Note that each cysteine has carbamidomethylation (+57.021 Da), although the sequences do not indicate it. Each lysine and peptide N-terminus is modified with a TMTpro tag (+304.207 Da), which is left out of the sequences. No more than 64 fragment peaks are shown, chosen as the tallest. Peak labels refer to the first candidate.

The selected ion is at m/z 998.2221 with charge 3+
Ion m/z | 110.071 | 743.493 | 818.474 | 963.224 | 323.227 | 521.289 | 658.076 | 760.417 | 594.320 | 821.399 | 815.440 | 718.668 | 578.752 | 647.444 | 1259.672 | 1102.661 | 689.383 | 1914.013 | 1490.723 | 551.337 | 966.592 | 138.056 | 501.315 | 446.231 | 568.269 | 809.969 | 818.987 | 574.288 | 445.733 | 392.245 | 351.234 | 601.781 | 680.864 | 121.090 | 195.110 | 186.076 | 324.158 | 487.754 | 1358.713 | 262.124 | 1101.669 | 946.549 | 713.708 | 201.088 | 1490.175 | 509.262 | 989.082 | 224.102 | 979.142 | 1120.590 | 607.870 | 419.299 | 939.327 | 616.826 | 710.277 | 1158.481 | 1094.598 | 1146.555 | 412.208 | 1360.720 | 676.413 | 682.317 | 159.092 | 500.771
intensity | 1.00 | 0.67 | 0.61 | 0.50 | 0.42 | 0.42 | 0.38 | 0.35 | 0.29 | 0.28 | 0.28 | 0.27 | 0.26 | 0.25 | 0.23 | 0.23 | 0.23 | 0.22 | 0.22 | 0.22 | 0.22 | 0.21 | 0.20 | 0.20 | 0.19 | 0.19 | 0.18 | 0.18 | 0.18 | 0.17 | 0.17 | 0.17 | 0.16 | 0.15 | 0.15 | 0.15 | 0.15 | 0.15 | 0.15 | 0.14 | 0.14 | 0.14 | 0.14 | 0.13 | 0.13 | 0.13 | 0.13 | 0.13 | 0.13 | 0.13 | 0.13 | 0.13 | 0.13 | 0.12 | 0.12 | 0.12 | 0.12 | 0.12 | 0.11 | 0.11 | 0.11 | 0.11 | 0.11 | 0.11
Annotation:
647.444,y3
1101.669,y8
551.337,y8^2
607.870,y9^2
392.245,b1
521.289,b2
689.383,b4
760.417,b5
1146.555,b9
1358.713,b11
What it could be: {"SEPAAEEGALVPPEPIPGTAQPVK": "highly likely"}
Formula: C122[13C]14H220N28[15N]4O42 | Theoretical neutral mass: 2991.6414 Da | Precursor error: +1.0 ppm | Share of listed intensity explained: 16% | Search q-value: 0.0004 | Species: Homo sapiens | Precursor neutral mass: 2991.644 Da | Order not fixed by the main ion series: P3-A4, E6-A9, L10-V11, P12-P15, P17-Q21, P22-K24

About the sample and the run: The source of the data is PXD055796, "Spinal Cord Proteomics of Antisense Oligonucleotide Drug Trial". This sample is of Homo sapiens origin. Conditions of this sample: run type: fraction series; material: spinal cord tissue; extract: high-pH reversed-phase peptide fraction; fraction: 60. For digestion, trypsin was used. Spectra from Orbitrap Astral, fragmentation method HCD.